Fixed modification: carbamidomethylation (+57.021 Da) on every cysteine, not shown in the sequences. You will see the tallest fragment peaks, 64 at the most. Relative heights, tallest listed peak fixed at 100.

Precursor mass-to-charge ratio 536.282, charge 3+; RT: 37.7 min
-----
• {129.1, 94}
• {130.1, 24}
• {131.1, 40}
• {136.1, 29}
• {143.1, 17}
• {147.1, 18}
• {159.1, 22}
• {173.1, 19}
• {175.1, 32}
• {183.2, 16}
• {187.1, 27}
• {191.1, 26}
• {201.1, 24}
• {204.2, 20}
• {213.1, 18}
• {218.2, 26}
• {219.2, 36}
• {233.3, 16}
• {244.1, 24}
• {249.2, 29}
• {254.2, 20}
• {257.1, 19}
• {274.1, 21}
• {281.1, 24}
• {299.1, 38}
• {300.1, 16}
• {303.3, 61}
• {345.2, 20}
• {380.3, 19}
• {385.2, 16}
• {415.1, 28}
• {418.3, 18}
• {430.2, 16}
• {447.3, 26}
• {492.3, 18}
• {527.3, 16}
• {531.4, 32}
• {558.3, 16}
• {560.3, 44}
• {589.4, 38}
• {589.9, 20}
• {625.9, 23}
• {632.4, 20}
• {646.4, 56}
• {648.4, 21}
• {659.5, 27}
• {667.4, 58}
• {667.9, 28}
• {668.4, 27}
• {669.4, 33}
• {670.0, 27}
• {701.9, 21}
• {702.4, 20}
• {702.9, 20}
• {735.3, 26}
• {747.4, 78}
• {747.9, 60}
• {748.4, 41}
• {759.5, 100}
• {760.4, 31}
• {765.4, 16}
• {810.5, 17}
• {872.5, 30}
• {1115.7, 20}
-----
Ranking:
- LCAFDQILDIDKR - 0.99
Elemental formula: C70H115N19O22S; Calculated monoisotopic mass: 1605.8185 Da; Matched intensity: 35%; Cleavages seen: 11 of 12; Protein: Uncharacterized protein (Nmar_0665, A9A3D2); Protein positions: 334-346; Measured neutral mass: 1605.824 Da
Marked peaks: 175.1 (y1), 303.3 (y2), 418.3 (y3), 531.4 (y4), 646.4 (y5), 759.5 (y6), 380.3 (y6²⁺), 254.2 (y6³⁺), 872.5 (y7), 1115.7 (y9), 558.3 (y9²⁺), 667.4 (y11²⁺), 747.4 (y12²⁺), 274.1 (b2), 345.2 (b3), 492.3 (b4), 735.3 (b6), 760.4 (y6 isotope)

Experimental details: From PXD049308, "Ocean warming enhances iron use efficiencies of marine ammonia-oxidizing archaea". The origin of the sample is Nitrosopumilus maritimus SCM1. Cleaved with trypsin. The measurements were made on Orbitrap Fusion. The fragment scans are low resolution (about ±0.5 m/z).